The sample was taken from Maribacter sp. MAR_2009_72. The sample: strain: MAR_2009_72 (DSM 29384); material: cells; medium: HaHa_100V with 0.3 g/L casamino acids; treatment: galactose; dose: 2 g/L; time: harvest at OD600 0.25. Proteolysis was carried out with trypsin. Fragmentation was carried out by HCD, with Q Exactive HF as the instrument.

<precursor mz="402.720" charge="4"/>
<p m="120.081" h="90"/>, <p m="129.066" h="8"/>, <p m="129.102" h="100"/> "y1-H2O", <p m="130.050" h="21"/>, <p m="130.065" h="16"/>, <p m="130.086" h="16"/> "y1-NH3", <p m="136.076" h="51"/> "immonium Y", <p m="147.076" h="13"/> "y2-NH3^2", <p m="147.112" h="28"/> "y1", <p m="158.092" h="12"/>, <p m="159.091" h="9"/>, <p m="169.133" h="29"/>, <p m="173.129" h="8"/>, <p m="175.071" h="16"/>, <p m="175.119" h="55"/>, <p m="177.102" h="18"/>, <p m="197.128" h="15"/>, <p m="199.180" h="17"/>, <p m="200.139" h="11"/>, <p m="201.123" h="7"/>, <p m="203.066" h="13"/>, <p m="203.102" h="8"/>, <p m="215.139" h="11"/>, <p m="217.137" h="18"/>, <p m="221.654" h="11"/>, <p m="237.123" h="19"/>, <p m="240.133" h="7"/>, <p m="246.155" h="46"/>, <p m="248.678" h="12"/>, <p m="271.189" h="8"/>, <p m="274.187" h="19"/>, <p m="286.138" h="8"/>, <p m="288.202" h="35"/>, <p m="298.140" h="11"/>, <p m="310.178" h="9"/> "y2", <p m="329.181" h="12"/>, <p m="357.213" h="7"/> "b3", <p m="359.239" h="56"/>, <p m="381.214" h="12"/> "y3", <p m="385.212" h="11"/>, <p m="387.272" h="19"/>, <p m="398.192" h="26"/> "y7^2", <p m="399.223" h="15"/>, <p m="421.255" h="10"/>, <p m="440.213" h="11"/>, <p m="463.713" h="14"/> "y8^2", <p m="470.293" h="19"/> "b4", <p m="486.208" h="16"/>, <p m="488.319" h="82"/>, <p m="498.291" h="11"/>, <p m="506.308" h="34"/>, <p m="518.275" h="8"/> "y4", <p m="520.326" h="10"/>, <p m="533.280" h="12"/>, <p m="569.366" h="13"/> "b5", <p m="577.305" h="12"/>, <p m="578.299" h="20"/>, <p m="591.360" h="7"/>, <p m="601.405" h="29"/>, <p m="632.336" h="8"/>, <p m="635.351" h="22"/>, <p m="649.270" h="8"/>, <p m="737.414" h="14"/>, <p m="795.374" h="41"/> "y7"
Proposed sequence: VKEIVLMGGYHAYK (confident, 99%)
Modifications: none
Chemical formula: C75H118N18O19S
Explained intensity: 27%
Backbone bonds with an ion: 9 of 13
Neutral mass: 1606.851 Da
Stretches of unproven order: V1-E3, G8-Y10
Likely interfering peptide: AKELQEFIAR/3 at m/z 402.23, with y1 175.12, b2 200.14, y2 246.16, b3 329.18, y3 359.24, y4 506.31, y5 635.35